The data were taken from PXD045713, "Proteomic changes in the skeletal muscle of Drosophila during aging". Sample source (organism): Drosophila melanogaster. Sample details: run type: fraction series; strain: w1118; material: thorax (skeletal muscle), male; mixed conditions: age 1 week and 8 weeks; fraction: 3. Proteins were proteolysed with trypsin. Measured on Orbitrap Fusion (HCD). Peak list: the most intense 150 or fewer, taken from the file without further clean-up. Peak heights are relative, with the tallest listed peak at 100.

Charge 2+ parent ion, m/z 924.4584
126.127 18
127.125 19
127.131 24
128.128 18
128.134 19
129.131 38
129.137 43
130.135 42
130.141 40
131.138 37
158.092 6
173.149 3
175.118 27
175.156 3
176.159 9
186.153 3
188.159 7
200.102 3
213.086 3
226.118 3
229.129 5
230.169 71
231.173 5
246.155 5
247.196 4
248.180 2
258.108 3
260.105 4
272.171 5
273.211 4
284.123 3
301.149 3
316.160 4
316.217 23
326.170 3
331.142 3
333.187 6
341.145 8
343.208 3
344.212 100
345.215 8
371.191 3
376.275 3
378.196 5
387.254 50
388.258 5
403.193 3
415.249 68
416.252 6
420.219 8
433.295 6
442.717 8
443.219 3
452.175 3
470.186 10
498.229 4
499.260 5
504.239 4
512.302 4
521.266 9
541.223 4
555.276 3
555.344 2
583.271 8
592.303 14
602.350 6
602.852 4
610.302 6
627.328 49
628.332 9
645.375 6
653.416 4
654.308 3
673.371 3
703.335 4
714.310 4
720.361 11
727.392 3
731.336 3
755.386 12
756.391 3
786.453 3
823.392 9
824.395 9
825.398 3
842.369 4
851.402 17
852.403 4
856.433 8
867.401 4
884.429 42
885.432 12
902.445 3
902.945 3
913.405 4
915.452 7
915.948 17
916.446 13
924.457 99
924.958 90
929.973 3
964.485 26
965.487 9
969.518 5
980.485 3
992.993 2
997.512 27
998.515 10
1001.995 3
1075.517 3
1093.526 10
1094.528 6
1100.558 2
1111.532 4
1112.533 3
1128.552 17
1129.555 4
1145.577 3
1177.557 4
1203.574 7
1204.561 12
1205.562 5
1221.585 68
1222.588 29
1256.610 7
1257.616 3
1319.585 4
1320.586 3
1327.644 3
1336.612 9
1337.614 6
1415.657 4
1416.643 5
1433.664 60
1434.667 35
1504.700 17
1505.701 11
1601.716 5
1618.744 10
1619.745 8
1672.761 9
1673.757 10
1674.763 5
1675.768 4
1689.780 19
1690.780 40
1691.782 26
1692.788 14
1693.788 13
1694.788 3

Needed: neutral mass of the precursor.
The neutral mass is 1846.902 Da, from (m/z − 1.00728) × 2.

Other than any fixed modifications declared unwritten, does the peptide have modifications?
Yes. Reportable: a TMT 6/10/11-plex tag on the N-terminus.

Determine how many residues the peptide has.
Peptide length = 15 residues.

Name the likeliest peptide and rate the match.
(tmt)-NAPDQELMQATSSAR (prob. 0.99)

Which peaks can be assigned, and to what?
- 344.212: b1
- 924.457: precursor(2+)
- 924.958: precursor(2+) iso1
- 230.169: cleaved tag
- 415.249: b2
- 1221.585: y11
- 1433.664: y13
- 387.254: a2
- 627.328: b4
- 129.137: reporter
- 884.429: b6
- 130.135: reporter
- 130.141: reporter
- 129.131: reporter
- 131.138: reporter
- 1434.667: y13 iso1
- 1222.588: y11 iso1
- 997.512: b7
- 175.118: y1
- 964.485: y9
- 127.131: reporter
- 316.217: a1
- 127.125: reporter
- 128.134: reporter
- 128.128: reporter
- 126.127: reporter
- 915.948: precursor-NH3(2+)
- 1504.700: y14
- 851.402: y8
- 1128.552: b8
- 592.303: y6
- 916.446: precursor-NH3(2+) iso1
- 1204.561: y11-NH3
- 755.386: b5
- 885.432: b6 iso1
- 720.361: y7
- 1505.701: y14 iso1
- 1093.526: y10
- 470.186: PDQE internal
- 998.515: b7 iso1
- 1336.612: y12
- 965.487: y9 iso1
- 521.266: y5
- 628.332: b4 iso1
- 420.219: y4
- 345.215: b1 iso1
- 341.145: PDQ internal
- 583.271: PDQEL internal
- 856.433: a6
- 1256.610: b9
- 915.452: precursor-H2O(2+)
- 1203.574: y11-H2O
- 158.092: y1-NH3
- 416.252: b2 iso1
- 610.302: b4-NH3
- 1337.614: y12 iso1
- 1094.528: y10 iso1
- 333.187: y3
- 246.155: y2
- 969.518: a7
- 229.129: y2-NH3
- 388.258: a2 iso1
- 1205.562: y11-NH3 iso1
- 231.173: cleaved tag iso1
- 1416.643: y13-NH3
- 504.239: y5-NH3
- 316.160: y3-NH3
- 714.310: PDQELM internal
- 1129.555: b8 iso1
- 867.401: b6-NH3
- 1415.657: y13-H2O
- 852.403: y8 iso1
- 512.302: b3
- 260.105: MQ internal
- 1111.532: b8-NH3
- 703.335: y7-NH3
- 1319.585: y12-NH3
- 258.108: QE internal
- 1257.616: b9 iso1
- 301.149: QAT internal
- 403.193: y4-NH3
- 727.392: a5
- 1327.644: b10
- 980.485: b7-NH3
- 213.086: PD internal
- 200.102: QA internal
- 1320.586: y12-NH3 iso1
- 1112.533: b8-NH3 iso1
- 284.123: APD internal
- 371.191: QEL internal
- 756.391: b5 iso1
- 1075.517: y10-H2O
- 331.142: MQA internal
- 1100.558: a8